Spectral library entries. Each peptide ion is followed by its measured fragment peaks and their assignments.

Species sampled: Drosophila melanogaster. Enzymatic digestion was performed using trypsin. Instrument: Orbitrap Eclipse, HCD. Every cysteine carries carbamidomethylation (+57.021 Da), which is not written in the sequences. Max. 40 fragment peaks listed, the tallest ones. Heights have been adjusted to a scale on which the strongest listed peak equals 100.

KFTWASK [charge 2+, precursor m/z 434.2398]
MZ:113.060; intensity:25
MZ:120.081; intensity:68; id:imm(F)
MZ:129.054; intensity:35
MZ:129.102; intensity:76; id:y1-H2O
MZ:130.086; intensity:28; id:y1-NH3
MZ:131.070; intensity:87
MZ:131.081; intensity:39
MZ:133.086; intensity:13
MZ:136.076; intensity:12
MZ:147.101; intensity:26
MZ:147.113; intensity:42; id:y1
MZ:149.081; intensity:49
MZ:159.076; intensity:50
MZ:159.092; intensity:13; id:imm(W)
MZ:175.119; intensity:12
MZ:187.096; intensity:18
MZ:187.144; intensity:27
MZ:205.107; intensity:20
MZ:214.119; intensity:13
MZ:215.139; intensity:14
MZ:223.118; intensity:16
MZ:234.145; intensity:15; id:y2
MZ:242.114; intensity:15
MZ:260.125; intensity:16
MZ:279.144; intensity:12
MZ:294.182; intensity:44
MZ:305.182; intensity:16; id:y3
MZ:327.203; intensity:12
MZ:346.702; intensity:14
MZ:375.213; intensity:28
MZ:392.228; intensity:16
MZ:395.229; intensity:31
MZ:491.263; intensity:12; id:y4
MZ:496.276; intensity:100
MZ:592.311; intensity:20; id:y5
MZ:609.361; intensity:38
MZ:710.408; intensity:40
MZ:739.377; intensity:19; id:y6
MZ:749.419; intensity:21
MZ:767.429; intensity:42
Probability correct: 99%

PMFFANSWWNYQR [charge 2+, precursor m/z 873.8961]
MZ:147.113; intensity:22
MZ:153.102; intensity:37
MZ:159.092; intensity:32; id:imm(W)
MZ:166.061; intensity:34
MZ:175.119; intensity:21; id:y1
MZ:187.108; intensity:26
MZ:201.105; intensity:56; id:a2
MZ:218.150; intensity:17
MZ:223.155; intensity:21
MZ:229.100; intensity:76; id:b2
MZ:234.124; intensity:29
MZ:251.150; intensity:100
MZ:281.081; intensity:40
MZ:299.136; intensity:21
MZ:310.158; intensity:18
MZ:364.234; intensity:22
MZ:376.169; intensity:29; id:b3
MZ:505.261; intensity:34
MZ:577.293; intensity:37
MZ:580.283; intensity:23; id:y4
MZ:632.361; intensity:17
MZ:695.343; intensity:22
MZ:704.347; intensity:54
MZ:766.362; intensity:36; id:y5
MZ:820.414; intensity:23
MZ:820.915; intensity:28
MZ:829.419; intensity:63
MZ:903.435; intensity:26
MZ:952.442; intensity:21; id:y6
MZ:965.528; intensity:17
MZ:1039.471; intensity:42; id:y7
MZ:1052.557; intensity:40
MZ:1153.517; intensity:65; id:y8
MZ:1224.550; intensity:67; id:y9
MZ:1371.620; intensity:62; id:y10
MZ:1376.748; intensity:28
MZ:1389.677; intensity:21
MZ:1407.687; intensity:53
MZ:1518.687; intensity:65; id:y11
MZ:1649.724; intensity:19; id:y12
Probability correct: 99%

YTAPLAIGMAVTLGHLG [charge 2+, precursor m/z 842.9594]
MZ:143.118; intensity:14
MZ:147.113; intensity:15
MZ:157.133; intensity:16
MZ:159.092; intensity:16
MZ:169.097; intensity:18
MZ:175.119; intensity:19
MZ:183.149; intensity:48
MZ:185.128; intensity:15
MZ:185.165; intensity:17
MZ:201.123; intensity:17
MZ:211.144; intensity:40
MZ:228.134; intensity:18
MZ:247.108; intensity:46; id:b2-H2O
MZ:282.182; intensity:70; id:internal APL
MZ:318.145; intensity:27; id:b3-H2O
MZ:325.187; intensity:17
MZ:326.183; intensity:17; id:y3
MZ:353.219; intensity:19; id:internal APLA
MZ:390.209; intensity:27
MZ:395.265; intensity:23; id:internal PLAI
MZ:496.289; intensity:14; id:y5
MZ:553.272; intensity:74
MZ:597.335; intensity:30; id:y6
MZ:666.356; intensity:25
MZ:675.384; intensity:18; id:y14 2+
MZ:696.404; intensity:15; id:y7
MZ:729.358; intensity:17
MZ:753.388; intensity:77
MZ:767.442; intensity:15; id:y8
MZ:866.472; intensity:52
MZ:880.467; intensity:41; id:y9-H2O
MZ:891.431; intensity:20
MZ:905.429; intensity:15
MZ:940.944; intensity:29
MZ:955.500; intensity:100; id:y10
MZ:1001.520; intensity:14
MZ:1061.517; intensity:16
MZ:1068.583; intensity:49; id:y11
MZ:1139.621; intensity:43; id:y12
MZ:1349.759; intensity:35; id:y14
Probability correct: 99%